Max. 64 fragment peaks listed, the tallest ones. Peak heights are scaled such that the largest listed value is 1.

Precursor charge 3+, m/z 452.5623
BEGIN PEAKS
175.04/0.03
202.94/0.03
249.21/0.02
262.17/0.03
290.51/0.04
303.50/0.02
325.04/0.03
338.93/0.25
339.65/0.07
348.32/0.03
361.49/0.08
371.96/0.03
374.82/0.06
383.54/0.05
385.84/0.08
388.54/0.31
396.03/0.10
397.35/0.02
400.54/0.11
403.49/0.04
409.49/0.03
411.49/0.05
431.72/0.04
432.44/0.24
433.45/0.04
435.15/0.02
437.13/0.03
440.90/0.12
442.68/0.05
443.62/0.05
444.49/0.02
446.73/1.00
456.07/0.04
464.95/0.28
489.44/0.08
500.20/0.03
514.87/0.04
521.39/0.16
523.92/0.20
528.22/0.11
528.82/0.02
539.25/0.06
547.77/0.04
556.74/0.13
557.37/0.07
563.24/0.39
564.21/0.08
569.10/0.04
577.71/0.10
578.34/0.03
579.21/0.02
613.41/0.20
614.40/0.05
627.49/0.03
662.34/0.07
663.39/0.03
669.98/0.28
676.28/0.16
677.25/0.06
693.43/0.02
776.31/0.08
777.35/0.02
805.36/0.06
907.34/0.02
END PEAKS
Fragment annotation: 262.17 = y2, 338.93 = b6-H2O²⁺, 388.54 = b7-H2O²⁺, 397.35 = b7²⁺, 400.54 = y7²⁺, 432.44 = y4, 433.45 = y4 isotope, 446.73 = precursor-H2O³⁺, 464.95 = y8²⁺, 521.39 = y9²⁺, 556.74 = y10²⁺, 557.37 = b5, 563.24 = y5, 564.21 = y5 isotope, 662.34 = y6, 663.39 = y6 isotope
Assignment: QDALEHVMAVSR (very strong)
Mods: none
Elemental formula: C56H94N18O19S
Cleavages seen: 8 of 11
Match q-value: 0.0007
From protein: Vacuolar proton pump subunit B (BEMITA_LOCUS14145, A0A7S5HG76)
Order taken from the database: Q1-D2, A9-V10, S11-R12

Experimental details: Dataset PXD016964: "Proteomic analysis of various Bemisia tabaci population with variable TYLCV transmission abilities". The sample was obtained from Bemisia tabaci. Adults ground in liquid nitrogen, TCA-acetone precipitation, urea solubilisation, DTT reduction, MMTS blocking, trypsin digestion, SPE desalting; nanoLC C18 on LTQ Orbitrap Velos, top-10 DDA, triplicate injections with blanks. Peptides were produced with trypsin as the protease. Instrument = LTQ Orbitrap Velos. The fragment scans are low resolution (about ±0.5 m/z).